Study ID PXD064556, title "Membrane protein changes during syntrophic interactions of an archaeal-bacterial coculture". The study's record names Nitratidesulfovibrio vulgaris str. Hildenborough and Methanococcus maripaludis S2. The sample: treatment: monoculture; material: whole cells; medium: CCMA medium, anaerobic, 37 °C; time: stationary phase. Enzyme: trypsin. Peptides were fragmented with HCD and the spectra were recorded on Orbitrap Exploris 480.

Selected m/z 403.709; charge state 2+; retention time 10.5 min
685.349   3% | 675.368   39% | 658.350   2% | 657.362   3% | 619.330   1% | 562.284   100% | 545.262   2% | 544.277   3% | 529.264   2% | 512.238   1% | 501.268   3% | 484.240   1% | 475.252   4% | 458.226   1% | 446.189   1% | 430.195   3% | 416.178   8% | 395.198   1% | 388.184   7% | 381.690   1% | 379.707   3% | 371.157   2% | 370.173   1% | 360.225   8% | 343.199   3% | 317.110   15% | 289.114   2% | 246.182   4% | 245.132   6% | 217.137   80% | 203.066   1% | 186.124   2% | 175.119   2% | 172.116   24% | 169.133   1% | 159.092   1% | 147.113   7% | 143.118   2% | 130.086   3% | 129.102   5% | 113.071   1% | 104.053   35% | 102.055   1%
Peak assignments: y1 = 147.113 | y2 = 246.182 | y3 = 360.225 | y4 = 475.252 | y5 = 562.284 | y6 = 675.368 | b2 = 245.132 | y1-H2O = 129.102 | y1-NH3 = 130.086 | y3-NH3 = 343.199 | y4-NH3 = 458.226 | y5-H2O = 544.277 | y5-NH3 = 545.262 | y6-H2O = 657.362 | a2 = 217.137 | parent-NH3++ = 395.198 | internal SD = 203.066 | internal SDN = 317.110 | internal SDNV = 416.178 | internal ISDN = 430.195 | imm(M) = 104.053
Putative IDs:
* MISDNVK [0.99]
PTMs: none; Theoretical neutral mass: 805.4004 Da; Matched intensity: 84%; Species: Methanococcus maripaludis; Observed mass: 805.403 Da; Residues whose order the peaks leave open: none